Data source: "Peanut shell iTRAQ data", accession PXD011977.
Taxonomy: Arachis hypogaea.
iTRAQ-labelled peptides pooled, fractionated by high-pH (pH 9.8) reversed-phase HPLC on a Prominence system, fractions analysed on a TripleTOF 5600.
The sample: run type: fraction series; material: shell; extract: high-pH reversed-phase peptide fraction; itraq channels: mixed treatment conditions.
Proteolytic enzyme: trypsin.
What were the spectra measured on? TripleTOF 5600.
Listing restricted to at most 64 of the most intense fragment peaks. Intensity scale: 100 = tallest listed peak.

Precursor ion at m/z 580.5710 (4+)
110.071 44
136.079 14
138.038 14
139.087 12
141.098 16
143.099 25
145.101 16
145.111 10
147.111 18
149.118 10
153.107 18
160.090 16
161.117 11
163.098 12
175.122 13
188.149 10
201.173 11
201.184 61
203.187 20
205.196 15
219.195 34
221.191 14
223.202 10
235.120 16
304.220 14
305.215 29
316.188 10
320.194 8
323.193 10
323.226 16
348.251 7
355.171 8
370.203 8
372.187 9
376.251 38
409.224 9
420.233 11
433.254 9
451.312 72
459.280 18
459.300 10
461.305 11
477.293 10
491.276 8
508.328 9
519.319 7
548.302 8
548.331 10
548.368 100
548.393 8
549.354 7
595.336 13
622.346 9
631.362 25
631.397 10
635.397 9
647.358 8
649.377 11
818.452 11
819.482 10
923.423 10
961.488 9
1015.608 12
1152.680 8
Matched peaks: 451.312 = y1+ | 548.368 = y2+ | 635.397 = y3+ | 376.251 = b1+ | 477.293 = b2+ | 548.331 = b3+ | 649.377 = b4+ | 819.482 = b6+ | 459.280 = b2-H2O+ | 631.362 = b4-H2O+ | 1015.608 = b8-H2O+ | 348.251 = a1+ | 110.071 = H immonium
Sequence: (itraq8)-ATATLGLTHPSNTDSPK(itraq8), 99%
Modified residues: an iTRAQ 8-plex tag on the N-terminus and an iTRAQ 8-plex tag on K17
Intensity explained: 35%
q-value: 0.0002
Neutral mass: 2318.255 Da
Residues whose order the peaks leave open: L5-G6, L7-D14